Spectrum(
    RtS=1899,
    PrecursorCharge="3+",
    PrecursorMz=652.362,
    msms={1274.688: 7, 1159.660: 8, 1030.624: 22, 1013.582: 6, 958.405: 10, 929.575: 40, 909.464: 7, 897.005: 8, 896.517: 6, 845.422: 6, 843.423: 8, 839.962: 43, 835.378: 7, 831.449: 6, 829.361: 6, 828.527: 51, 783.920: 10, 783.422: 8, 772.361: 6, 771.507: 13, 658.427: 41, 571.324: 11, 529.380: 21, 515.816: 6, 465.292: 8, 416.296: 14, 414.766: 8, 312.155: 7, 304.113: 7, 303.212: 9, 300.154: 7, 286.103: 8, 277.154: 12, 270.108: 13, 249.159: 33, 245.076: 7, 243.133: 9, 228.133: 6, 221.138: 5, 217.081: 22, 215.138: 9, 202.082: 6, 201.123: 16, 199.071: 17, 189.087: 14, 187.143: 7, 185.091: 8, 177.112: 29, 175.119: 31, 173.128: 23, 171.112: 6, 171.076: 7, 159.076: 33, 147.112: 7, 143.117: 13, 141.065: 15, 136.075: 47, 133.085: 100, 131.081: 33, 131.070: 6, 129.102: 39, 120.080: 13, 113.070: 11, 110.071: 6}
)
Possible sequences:
  YIILRPQEVANSPEVAR	90%
Modifications: none | Elemental formula: C87H143N25O26 | Calculated mass: 1954.0636 Da | Explained intensity: 22% | Backbone bonds with an ion: 7 of 16 | Measured neutral mass: 1954.064 Da
Interpreted peaks: 136.075 immonium Y; 839.962 y15++; 249.159 a2; 175.119 y1; 277.154 b2; 571.324 y5; 783.920 y14++ isotope; 783.422 y14++; 843.423 y8; 300.154 int EVA; 896.517 y16++; 1013.582 b8; 831.449 y15-NH3++

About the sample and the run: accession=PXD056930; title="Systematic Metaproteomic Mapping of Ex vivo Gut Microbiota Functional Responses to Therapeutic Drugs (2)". The peptides result from digestion with trypsin. Fragmentation by HCD; spectra measured on Orbitrap Exploris 480.